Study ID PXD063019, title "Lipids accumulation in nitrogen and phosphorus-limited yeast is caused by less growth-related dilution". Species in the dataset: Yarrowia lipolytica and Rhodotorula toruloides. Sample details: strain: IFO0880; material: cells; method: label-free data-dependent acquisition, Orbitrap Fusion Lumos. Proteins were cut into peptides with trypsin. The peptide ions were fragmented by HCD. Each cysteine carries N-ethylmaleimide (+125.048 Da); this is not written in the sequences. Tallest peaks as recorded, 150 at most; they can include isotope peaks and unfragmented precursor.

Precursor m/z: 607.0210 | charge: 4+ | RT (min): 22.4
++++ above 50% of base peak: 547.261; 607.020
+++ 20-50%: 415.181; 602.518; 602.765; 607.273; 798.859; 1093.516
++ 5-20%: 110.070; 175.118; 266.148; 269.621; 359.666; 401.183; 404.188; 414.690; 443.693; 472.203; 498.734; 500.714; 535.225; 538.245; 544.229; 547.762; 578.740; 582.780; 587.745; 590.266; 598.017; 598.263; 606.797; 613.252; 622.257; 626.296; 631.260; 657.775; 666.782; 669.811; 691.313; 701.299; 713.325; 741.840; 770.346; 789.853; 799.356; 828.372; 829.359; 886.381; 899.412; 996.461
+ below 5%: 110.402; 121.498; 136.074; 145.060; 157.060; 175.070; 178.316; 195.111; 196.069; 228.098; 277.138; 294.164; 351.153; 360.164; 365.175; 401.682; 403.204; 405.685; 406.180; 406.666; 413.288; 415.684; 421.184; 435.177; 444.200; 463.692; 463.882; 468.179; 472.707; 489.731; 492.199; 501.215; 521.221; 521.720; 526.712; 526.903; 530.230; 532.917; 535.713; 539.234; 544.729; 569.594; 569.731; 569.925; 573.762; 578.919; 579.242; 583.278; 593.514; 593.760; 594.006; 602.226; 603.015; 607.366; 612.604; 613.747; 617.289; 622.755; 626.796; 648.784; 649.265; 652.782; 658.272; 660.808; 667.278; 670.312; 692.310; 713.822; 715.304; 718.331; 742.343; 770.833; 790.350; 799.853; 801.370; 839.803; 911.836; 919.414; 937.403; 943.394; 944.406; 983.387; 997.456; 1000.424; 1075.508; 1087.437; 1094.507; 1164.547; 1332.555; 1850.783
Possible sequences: {"HREDYQGGGSSSAPPAHTWGGDR": 0.99}
Modified residues: none; Elemental formula: C101H145N35O36; Matched intensity: 83%; Protein: Required for respiratory growth protein 9, mitochondrial (FGENESH: predicted gene_18.74, A0A0K3CS48); Protein's organism: Rhodotorula toruloides; Residues whose order the peaks leave open: H1-R2, E3-D4, G20-D22
Assigned peaks: 110.070 (immonium H); 136.074 (immonium Y); 145.060 (internal GS); 157.060 (internal SS-H2O); 175.070 (internal SS); 175.118 (y1); 195.111 (internal PP); 266.148 (internal APP); 269.621 (b4^2+); 277.138 (b2-NH3); 294.164 (b2); 351.153 (b5^2+); 365.175 (y10^3+); 403.204 (internal PPAH); 404.188 (y4); 405.685 (y7-H2O^2+); 406.180 (b3-NH3); 406.666 (b6-NH3^2+); 414.690 (y7^2+); 415.181 (b6^2+); 415.684 (b6^2+ 13C); 435.177 (b7-NH3^2+); 443.693 (b7^2+); 463.692 (b8-NH3^2+); 472.203 (b8^2+); 472.707 (b8^2+ 13C); 489.731 (y9-H2O^2+); 492.199 (b9-NH3^2+); 498.734 (y9^2+); 500.714 (b9^2+); 501.215 (b9^2+ 13C); 535.225 (b10-H2O^2+); 535.713 (b10-NH3^2+); 544.229 (b10^2+); 544.729 (b10^2+ 13C); 547.261 (y10^2+); 547.762 (y10^2+ 13C); 578.740 (b11-H2O^2+); 578.919 (b17^3+); 579.242 (b11-H2O^2+ 13C); 582.780 (y11^2+); 583.278 (y11^2+ 13C); 587.745 (b11^2+); 590.266 (y5); 602.518 (precursor-H2O^4+); 602.765 (precursor-NH3^4+); 603.015 (precursor-NH3^4+ 13C); 607.020 (precursor^4+); 607.273 (precursor^4+ 13C); 612.604 (b18^3+); 617.289 (y12-H2O^2+); 622.257 (b12-H2O^2+); 622.755 (b12-H2O^2+ 13C); 626.296 (y12^2+); 626.796 (y12^2+ 13C); 631.260 (b12^2+); 657.775 (b13-H2O^2+); 658.272 (b13-H2O^2+ 13C); 660.808 (y13-H2O^2+); 666.782 (b13^2+); 667.278 (b13^2+ 13C); 669.811 (y13^2+); 670.312 (y13^2+ 13C); 691.313 (y6); 692.310 (y6 13C); 701.299 (b5); 713.325 (y14^2+); 713.822 (y14^2+ 13C); 715.304 (b14^2+); 741.840 (y15^2+); 742.343 (y15^2+ 13C); 770.346 (y16^2+); 789.853 (y17-H2O^2+); 790.350 (y17-H2O^2+ 13C); 798.859 (y17^2+); 799.356 (y17^2+ 13C); 799.853 (y17^2+ 13C2); 828.372 (y7); 829.359 (b6); 886.381 (b7); 899.412 (y8); 943.394 (b8); 983.387 (b9-NH3); 996.461 (y9); 997.456 (y9 13C); 1000.424 (b9); 1075.508 (y10-H2O); 1093.516 (y10); 1164.547 (y11); 1332.555 (b13)